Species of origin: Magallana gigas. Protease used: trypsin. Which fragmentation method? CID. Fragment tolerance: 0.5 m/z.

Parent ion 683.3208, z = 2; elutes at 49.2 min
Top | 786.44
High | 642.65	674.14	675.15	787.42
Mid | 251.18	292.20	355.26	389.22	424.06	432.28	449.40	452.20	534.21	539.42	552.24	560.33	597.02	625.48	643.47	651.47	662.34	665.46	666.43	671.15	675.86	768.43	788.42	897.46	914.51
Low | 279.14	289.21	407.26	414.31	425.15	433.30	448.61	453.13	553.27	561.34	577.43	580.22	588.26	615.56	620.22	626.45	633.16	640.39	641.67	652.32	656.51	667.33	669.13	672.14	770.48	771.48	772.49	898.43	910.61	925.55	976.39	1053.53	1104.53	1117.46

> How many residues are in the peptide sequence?
Residue count: 11.

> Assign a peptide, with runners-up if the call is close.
{"[Acetyl]-MDYQPEKPSTK": "confident"}

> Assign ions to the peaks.
289.21 -> b2 | 414.31 -> y4-H2O | 424.06 -> a3 | 432.28 -> y4 | 433.30 -> y4 isotope | 452.20 -> b3 | 453.13 -> b3 isotope | 539.42 -> y9++ | 552.24 -> a4 | 560.33 -> y5 | 561.34 -> y5 isotope | 580.22 -> b4 | 597.02 -> y10++ | 674.14 -> prec-H2O++ | 675.15 -> prec-NH3++ | 768.43 -> y7-H2O | 786.44 -> y7 | 787.42 -> y7 isotope | 897.46 -> y8-NH3 | 898.43 -> y8-NH3 isotope | 914.51 -> y8

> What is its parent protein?
V-type proton ATPase 21 kDa proteolipid subunit c'' (A0A8W8JMS4), residues 1 to 11.

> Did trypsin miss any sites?
Missed sites: 0.

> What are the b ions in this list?
b2, b3 and b4.